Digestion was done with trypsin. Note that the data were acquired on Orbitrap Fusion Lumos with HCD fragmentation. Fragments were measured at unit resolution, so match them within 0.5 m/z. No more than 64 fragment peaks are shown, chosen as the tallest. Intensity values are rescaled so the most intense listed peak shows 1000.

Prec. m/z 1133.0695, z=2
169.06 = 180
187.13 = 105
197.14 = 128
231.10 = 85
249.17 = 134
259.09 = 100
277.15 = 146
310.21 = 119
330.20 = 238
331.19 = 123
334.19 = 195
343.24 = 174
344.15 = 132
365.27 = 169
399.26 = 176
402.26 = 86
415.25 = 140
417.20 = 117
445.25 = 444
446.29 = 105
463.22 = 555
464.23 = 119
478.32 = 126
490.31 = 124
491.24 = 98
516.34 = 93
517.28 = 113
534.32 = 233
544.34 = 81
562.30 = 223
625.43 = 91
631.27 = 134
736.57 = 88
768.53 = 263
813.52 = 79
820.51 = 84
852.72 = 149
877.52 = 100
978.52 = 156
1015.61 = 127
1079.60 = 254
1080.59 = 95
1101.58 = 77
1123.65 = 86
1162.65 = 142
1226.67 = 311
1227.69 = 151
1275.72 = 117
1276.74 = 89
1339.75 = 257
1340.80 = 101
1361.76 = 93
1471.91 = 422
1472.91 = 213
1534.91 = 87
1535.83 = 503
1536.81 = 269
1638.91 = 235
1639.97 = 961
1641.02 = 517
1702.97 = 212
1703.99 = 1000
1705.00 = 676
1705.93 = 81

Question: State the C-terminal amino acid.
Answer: K, lysine.

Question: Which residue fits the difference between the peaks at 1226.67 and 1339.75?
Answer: The spacing comes out at 113.08. That corresponds to leucine or isoleucine (L/I), residue mass 113.08.

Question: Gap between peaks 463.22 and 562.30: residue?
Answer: Subtraction gives 99.08, which matches the residue mass of valine (V) (99.07).

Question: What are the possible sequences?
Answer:
* EFADVPAPVLFTTNC[+57.0215]IM[+15.9949]PVK, probability 0.99

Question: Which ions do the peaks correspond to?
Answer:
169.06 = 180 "none"
187.13 = 105 "none"
197.14 = 128 "none"
231.10 = 85 "none"
249.17 = 134 "a(2)"
259.09 = 100 "b(2)-H2O"
277.15 = 146 "b(2)"
310.21 = 119 "none"
330.20 = 238 "b(3)-H2O"
331.19 = 123 "none"
334.19 = 195 "none"
343.24 = 174 "y(3)"
344.15 = 132 "none"
365.27 = 169 "none"
399.26 = 176 "none"
402.26 = 86 "none"
415.25 = 140 "none"
417.20 = 117 "none"
445.25 = 444 "b(4)-H2O"
446.29 = 105 "b(4)-H2O 13C"
463.22 = 555 "b(4)"
464.23 = 119 "b(4) 13C"
478.32 = 126 "none"
490.31 = 124 "y(4)"
491.24 = 98 "none"
516.34 = 93 "none"
517.28 = 113 "none"
534.32 = 233 "a(5)"
544.34 = 81 "b(5)-H2O"
562.30 = 223 "b(5)"
625.43 = 91 "none"
631.27 = 134 "a(6)"
736.57 = 88 "none"
768.53 = 263 "y(13)++"
813.52 = 79 "none"
820.51 = 84 "none"
852.72 = 149 "y(15)++"
877.52 = 100 "y(7)"
978.52 = 156 "y(8)"
1015.61 = 127 "none"
1079.60 = 254 "y(9)"
1080.59 = 95 "y(9) 13C"
1101.58 = 77 "none"
1123.65 = 86 "none"
1162.65 = 142 "none"
1226.67 = 311 "y(10)"
1227.69 = 151 "y(10) 13C"
1275.72 = 117 "none"
1276.74 = 89 "none"
1339.75 = 257 "y(11)"
1340.80 = 101 "y(11) 13C"
1361.76 = 93 "none"
1471.91 = 422 "none"
1472.91 = 213 "none"
1534.91 = 87 "none"
1535.83 = 503 "y(13)"
1536.81 = 269 "y(13) 13C"
1638.91 = 235 "none"
1639.97 = 961 "none"
1641.02 = 517 "none"
1702.97 = 212 "none"
1703.99 = 1000 "y(15)"
1705.00 = 676 "y(15) 13C"
1705.93 = 81 "none"